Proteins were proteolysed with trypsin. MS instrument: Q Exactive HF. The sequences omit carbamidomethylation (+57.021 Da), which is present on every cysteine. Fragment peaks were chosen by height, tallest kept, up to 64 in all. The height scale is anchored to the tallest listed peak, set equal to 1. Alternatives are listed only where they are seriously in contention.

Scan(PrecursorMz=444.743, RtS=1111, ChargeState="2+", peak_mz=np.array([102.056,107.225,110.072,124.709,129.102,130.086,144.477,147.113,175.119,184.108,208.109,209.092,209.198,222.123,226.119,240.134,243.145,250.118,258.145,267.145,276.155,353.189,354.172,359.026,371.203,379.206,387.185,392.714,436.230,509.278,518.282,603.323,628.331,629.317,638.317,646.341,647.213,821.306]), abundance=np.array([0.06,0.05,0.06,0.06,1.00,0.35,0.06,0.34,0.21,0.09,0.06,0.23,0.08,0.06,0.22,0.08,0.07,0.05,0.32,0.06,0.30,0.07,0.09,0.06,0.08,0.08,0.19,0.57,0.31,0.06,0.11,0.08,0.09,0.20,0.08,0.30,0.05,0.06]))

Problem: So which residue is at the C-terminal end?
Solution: The residue is lysine (K).

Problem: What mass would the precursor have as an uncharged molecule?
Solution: First m/z − 1.00728, then × 2: 887.471 Da.

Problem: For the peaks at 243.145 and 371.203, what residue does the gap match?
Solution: The step is 128.058; glutamine (Q) has residue mass 128.059 and matches it.

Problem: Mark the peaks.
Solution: 102.056 [immonium E]; 129.102 [y(1)-H2O]; 130.086 [y(1)-NH3]; 147.113 [y(1)]; 226.119 [b(2)-NH3]; 243.145 [b(2)]; 258.145 [y(2)-H2O]; 276.155 [y(2)]; 371.203 [b(3)]; 379.206 [y(6)-NH3^2+]; 387.185 [y(3)-H2O]; 436.230 [precursor-NH3^2+]; 518.282 [y(4)]; 628.331 [y(5)-H2O]; 629.317 [y(5)-NH3]; 646.341 [y(5)]

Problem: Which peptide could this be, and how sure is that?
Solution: NKQLEEK
Confidence: 0.95
Alternative assignments: -